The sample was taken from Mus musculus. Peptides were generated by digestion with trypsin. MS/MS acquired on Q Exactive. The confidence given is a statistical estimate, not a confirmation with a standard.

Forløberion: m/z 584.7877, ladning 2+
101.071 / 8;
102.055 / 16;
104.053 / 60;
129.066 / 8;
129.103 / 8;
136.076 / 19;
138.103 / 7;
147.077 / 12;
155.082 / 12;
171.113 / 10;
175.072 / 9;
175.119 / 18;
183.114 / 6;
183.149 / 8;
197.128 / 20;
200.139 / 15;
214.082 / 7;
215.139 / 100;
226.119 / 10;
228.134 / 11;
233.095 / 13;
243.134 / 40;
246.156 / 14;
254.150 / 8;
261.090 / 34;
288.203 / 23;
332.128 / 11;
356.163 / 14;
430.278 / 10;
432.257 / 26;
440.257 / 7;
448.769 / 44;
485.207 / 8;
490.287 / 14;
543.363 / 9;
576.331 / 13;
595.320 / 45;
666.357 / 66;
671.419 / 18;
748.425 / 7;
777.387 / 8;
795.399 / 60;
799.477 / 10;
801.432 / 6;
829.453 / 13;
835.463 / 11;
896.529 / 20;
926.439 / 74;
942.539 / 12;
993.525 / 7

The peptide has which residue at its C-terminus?
Arginine (R).

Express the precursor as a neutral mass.
1167.561 Da, which is the difference m/z − 1.00728 multiplied by 2.

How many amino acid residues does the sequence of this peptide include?
Length: 10 residues.

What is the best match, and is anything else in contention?
EIMEAYSVAR [high, 99%]

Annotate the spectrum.
175.119: y1+
246.156: y2+
432.257: y4+
595.320: y5+
666.357: y6+
795.399: y7+
926.439: y8+
243.134: b2+
777.387: y7-H2O+
356.163: b3-H2O+
485.207: b4-H2O+
102.055: a1+
215.139: a2+
171.113: int. VA
233.095: int. ME-CO
261.090: int. ME
332.128: int. MEA
104.053: imm(M)
136.076: imm(Y)

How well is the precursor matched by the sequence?
m/z (calc) = 584.7870; error = +1.2 ppm.